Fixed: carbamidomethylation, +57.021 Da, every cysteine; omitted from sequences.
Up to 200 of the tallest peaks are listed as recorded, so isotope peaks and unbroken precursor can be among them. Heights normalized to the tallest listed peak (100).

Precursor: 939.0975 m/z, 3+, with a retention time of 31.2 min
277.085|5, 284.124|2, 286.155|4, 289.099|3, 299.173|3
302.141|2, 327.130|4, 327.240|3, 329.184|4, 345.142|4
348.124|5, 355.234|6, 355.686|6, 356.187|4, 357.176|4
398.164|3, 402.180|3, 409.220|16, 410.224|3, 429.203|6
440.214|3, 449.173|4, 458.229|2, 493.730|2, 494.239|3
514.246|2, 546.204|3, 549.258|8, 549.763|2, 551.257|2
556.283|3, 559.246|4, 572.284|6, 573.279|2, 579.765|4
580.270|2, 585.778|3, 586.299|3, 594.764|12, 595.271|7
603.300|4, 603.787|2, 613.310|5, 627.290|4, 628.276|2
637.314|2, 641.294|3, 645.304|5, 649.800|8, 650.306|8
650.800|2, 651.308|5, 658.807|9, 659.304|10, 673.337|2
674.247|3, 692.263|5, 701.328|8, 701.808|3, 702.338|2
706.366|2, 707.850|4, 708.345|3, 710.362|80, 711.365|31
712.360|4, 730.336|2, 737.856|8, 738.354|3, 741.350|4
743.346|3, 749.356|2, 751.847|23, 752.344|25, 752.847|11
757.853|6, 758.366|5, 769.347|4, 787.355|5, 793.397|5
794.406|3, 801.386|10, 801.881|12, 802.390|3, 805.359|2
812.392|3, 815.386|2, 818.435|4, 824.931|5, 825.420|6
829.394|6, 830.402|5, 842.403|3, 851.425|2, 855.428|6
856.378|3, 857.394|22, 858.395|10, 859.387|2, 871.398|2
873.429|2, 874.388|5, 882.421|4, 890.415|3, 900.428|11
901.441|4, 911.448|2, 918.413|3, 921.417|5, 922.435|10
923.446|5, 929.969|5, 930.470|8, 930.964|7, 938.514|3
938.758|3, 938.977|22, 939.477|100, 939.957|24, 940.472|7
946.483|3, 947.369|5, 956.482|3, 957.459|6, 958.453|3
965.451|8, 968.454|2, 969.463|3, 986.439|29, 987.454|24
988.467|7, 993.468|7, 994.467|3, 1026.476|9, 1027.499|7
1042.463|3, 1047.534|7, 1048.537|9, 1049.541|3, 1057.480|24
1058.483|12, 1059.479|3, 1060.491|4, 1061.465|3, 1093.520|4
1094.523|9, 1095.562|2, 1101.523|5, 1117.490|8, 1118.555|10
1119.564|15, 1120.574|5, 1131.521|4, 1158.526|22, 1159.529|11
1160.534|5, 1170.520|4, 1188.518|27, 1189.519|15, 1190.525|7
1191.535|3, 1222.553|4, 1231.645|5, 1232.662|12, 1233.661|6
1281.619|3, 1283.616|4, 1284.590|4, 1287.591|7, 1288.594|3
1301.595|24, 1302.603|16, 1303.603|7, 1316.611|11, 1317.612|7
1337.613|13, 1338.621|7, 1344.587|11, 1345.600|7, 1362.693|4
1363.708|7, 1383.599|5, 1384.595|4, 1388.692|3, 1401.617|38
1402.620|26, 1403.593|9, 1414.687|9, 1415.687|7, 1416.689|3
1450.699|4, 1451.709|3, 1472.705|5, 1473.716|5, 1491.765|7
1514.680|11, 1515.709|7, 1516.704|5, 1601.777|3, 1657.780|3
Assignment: GIALGCEQAGCALLGGETAEM[+15.9949]PGFYAR
Reliability: 0.99
Close rivals: none close
Modified residues: oxidation on M21 | Error: -2.4 ppm | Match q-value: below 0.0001 | Neutral mass: 2814.271 Da
What each peak is: 277.085 is internal EM[+15.9949], 289.099 is internal AGC, 327.240 is a4, 345.142 is internal GGET, 348.124 is internal AEM[+15.9949], 355.234 is b4, 355.686 is y6²⁺, 356.187 is y6²⁺ M+1, 357.176 is internal LGGE, 402.180 is internal ALGC, 409.220 is y3, 410.224 is y3 M+1, 429.203 is y7²⁺, 449.173 is internal TAEM[+15.9949], 493.730 is y8²⁺, 556.283 is y4, 572.284 is b6, 579.765 is y10²⁺, 580.270 is y10²⁺ M+1, 613.310 is y5, 673.337 is a7, 701.328 is b7, 710.362 is y6, 711.365 is y6 M+1, 757.853 is y14²⁺, 793.397 is y7-CH4SO, 794.406 is y7-CH4SO M+1, 829.394 is b8, 830.402 is b8 M+1, 857.394 is y7, 858.395 is y7 M+1, 882.421 is b9-H2O, 900.428 is b9, 921.417 is y17-NH3²⁺, 957.459 is b10, 986.439 is y8, 1057.480 is y9, 1058.483 is y9 M+1, 1059.479 is y9 M+2, 1060.491 is y9 M+3, 1094.523 is y10-CH4SO, 1117.490 is b11, 1158.526 is y10, 1159.529 is y10 M+1, 1160.534 is y10 M+2, 1170.520 is b12-H2O, 1188.518 is b12, 1189.519 is b12 M+1, 1190.525 is b12 M+2, 1191.535 is b12 M+3, 1284.590 is b13-NH3, 1301.595 is b13, 1302.603 is b13 M+1, 1303.603 is b13 M+2, 1337.613 is y13-CH4SO, 1338.621 is y13-CH4SO M+1, 1344.587 is y12, 1345.600 is y12 M+1, 1383.599 is y13-H2O, 1384.595 is y13-H2O M+1, 1401.617 is y13, 1402.620 is y13 M+1, 1414.687 is b14, 1415.687 is b14 M+1, 1416.689 is b14 M+2, 1450.699 is y14-CH4SO, 1451.709 is y14-CH4SO M+1, 1514.680 is y14, 1657.780 is b17
Probable second peptide in the scan: ISGQGAMLATELTLEDAR [z=2] - 645.304 is b7, 930.470 is b10, 946.483 is y8, 1047.534 is y9, 1362.693 is y12

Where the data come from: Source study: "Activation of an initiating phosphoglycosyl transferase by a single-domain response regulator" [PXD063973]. Sample: Myxococcus xanthus DK 1622. Experimental condition: strain: DK1622 background; material: cells. The proteins underwent trypsin digestion. The measurements used Orbitrap Exploris 480 as the mass spectrometer and HCD for fragmentation.